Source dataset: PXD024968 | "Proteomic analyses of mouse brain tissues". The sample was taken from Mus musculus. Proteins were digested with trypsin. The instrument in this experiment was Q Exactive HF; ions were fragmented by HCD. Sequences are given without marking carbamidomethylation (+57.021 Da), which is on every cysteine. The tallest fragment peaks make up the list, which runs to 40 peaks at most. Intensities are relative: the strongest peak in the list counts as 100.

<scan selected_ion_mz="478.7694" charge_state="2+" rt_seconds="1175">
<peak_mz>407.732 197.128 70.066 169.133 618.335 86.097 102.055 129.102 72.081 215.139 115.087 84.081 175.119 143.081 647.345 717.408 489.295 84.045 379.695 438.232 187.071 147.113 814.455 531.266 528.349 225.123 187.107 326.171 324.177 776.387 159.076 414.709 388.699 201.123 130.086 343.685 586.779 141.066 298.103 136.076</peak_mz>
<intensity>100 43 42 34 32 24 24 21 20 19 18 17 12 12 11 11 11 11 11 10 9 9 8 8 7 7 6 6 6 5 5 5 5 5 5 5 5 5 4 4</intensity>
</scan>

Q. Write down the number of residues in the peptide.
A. 8 residues long.

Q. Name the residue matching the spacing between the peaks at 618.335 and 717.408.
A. Subtraction gives 99.073, which matches the residue mass of valine (V) (99.068).

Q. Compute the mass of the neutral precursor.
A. The calculation (m/z − 1.00728) × 2 returns 955.524 Da.

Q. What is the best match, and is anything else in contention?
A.
  AAPVEWRK, probability 0.99

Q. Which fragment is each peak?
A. {"imm(P)": 70.066, "imm(V)": 72.081, "imm(E-H2O)": 84.045, "imm(K-NH3)": 84.081, "imm(E)": 102.055, "a2": 115.087, "y1-H2O": 129.102, "y1-NH3": 130.086, "b2": 143.081, "y1": 147.113, "internal-PV-CO": 169.133, "internal-PV": 197.128, "internal-PVE": 326.171, "y6(2+)": 407.732, "y3": 489.295, "y4": 618.335, "y5": 717.408, "y6": 814.455}